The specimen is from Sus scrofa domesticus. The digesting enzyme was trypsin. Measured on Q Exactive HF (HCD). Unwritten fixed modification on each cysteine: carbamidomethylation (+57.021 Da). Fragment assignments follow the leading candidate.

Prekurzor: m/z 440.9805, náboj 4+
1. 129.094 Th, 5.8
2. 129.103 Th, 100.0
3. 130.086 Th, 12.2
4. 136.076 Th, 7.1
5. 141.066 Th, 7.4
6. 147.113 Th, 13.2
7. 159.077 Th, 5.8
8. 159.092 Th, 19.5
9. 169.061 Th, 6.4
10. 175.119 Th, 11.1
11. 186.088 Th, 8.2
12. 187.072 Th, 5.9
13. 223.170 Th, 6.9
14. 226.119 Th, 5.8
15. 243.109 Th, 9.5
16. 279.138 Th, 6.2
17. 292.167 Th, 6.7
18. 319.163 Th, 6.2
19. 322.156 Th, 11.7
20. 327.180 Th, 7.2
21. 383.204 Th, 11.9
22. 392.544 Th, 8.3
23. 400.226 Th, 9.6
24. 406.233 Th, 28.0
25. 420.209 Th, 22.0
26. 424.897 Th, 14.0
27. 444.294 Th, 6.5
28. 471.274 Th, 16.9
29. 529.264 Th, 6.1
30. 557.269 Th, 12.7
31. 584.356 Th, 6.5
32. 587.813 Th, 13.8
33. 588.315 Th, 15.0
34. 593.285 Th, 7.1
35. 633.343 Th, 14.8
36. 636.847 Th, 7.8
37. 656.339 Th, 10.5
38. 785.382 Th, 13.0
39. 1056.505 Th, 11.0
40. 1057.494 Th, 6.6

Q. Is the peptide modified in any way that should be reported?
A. No, there is none to report.

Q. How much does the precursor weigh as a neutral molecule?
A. The expression (m/z − 1.00728) × 4 evaluates to 1759.893 Da.

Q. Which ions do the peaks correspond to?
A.
147.113  y1 +K
319.163  y3 +GD
420.209  y4 +T
557.269  y5 +H
279.138  y5^2
656.339  y6 +V
785.382  y7 +E
1056.505  y10 +DGV
129.103  y1-H2O
130.086  y1-NH3
136.076  immonium Y
159.092  immonium W

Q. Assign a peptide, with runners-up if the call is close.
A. VKWYKDGVEVHTGDK
Conf.: 99%
Alternatives: none

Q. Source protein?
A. Titin (A0A8D0P1X1), residues 2155 to 2169; the same sequence is also encoded elsewhere (other genes: 31).

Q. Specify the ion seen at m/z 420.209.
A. That's y4 at m/z 420.209, in other words the last 4 residues (TGDK), charge 1+.

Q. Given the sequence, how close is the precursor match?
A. Calculation gives m/z 440.9796, hence an error of +2.0 ppm.

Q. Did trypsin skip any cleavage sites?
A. 2, after K2 and K5.